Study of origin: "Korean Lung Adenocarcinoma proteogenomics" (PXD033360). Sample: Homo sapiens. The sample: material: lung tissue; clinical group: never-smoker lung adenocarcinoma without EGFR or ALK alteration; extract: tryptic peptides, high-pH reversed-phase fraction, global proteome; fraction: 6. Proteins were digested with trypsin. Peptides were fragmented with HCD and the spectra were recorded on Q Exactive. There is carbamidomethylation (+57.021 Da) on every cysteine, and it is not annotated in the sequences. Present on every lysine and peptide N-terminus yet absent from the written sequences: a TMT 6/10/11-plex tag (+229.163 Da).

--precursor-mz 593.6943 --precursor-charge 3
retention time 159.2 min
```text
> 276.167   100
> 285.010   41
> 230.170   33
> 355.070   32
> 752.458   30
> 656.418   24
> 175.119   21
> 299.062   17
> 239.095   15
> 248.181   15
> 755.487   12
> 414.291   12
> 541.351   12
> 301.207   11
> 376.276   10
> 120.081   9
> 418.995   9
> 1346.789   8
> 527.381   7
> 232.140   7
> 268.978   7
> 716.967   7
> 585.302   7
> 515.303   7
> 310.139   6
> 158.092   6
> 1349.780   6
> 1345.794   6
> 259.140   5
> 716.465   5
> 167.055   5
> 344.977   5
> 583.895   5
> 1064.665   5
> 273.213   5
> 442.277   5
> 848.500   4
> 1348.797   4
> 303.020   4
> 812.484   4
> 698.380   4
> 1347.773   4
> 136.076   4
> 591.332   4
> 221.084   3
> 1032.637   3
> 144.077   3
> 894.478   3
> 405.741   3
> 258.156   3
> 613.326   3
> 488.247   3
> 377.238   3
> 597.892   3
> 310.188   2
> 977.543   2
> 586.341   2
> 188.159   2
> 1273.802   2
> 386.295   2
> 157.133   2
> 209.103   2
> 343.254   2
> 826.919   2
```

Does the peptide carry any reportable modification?
No modifications to list.

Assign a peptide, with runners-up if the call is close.
  ALLEVLGRLPPDTR, probability 99%

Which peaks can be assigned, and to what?
276.17,y2
230.17,cleaved tag
752.46,b12(2+)
656.42,b4
175.12,y1
755.49,b5
414.29,b2
541.35,b8(2+)
301.21,b1
527.38,b3
585.30,y5
310.14,internal PPD
158.09,y1-NH3
259.14,y2-NH3
1064.67,b8-NH3
273.21,a1
698.38,y6
1347.77,y12-H2O
894.48,y8-NH3
258.16,y2-H2O
488.25,y4
597.89,b9(2+)
386.30,a2

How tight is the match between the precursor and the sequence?
Calc. m/z 593.6945, error -0.4 ppm.

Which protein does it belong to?
Hydroxyacylglutathione hydrolase, mitochondrial (HAGH, Q16775), residues 203 to 216.